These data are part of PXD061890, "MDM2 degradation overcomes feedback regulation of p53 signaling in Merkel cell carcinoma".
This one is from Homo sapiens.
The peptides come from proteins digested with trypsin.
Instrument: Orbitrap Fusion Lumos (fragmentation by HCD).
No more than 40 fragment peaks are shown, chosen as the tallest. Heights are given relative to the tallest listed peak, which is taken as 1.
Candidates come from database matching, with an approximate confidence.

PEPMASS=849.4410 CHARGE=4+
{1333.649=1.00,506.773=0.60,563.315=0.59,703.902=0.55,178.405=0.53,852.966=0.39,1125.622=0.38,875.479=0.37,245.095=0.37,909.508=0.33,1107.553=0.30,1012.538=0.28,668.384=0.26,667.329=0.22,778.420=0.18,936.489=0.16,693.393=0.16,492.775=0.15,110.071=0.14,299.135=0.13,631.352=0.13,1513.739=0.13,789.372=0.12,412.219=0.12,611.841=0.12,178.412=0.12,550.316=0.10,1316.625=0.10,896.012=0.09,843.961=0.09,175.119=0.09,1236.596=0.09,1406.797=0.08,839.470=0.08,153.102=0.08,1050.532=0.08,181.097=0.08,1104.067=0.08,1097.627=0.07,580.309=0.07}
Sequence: [+304.2071]-TGSPLDHLPIAPSNLPM[+15.9949]PEGNSAFTQQVR
Match probability: 99%
Formula: C142[13C]7H237N39[15N]2O47S
Monoisotopic mass: 3393.7312 Da
Share of listed intensity explained: 85%
Source protein: Mediator of RNA polymerase II transcription subunit 12 (MED12, Q93074)
Protein positions: 390-418
Protein's organism: Homo sapiens
Residues the ladder does not order: T1-S3, P4-D6, P12-N14, P16-M17, S22-A23, T25-V28
Assigned peaks:
175.119: y1 +R
631.352: y5
778.420: y6 +F
936.489: y8 +SA
1050.532: y9 +N
1107.553: y10 +G
1236.596: y11 +E
1333.649: y12 +P
667.329: y12 2+
789.372: y14 2+ +PM[+15.9949]
550.316: b3 +[+304.2071]-TGS
875.479: b6 +PLD
1012.538: b7 +H
506.773: b7 2+
1125.622: b8 +L
563.315: b8 2+
611.841: b9 2+ +P
668.384: b10 2+ +I
1406.797: b11 +A
703.902: b11 2+
852.966: b14 2+ +PSN
909.508: b15 2+ +L
1316.625: y12-NH3
1513.739: y14-CH4SO
843.961: b14-H2O 2+
1097.627: a8
245.095: internal-PM[+15.9949]
299.135: internal-PSN
412.219: internal-PSNL
580.309: internal-PIAPSN
110.071: imm H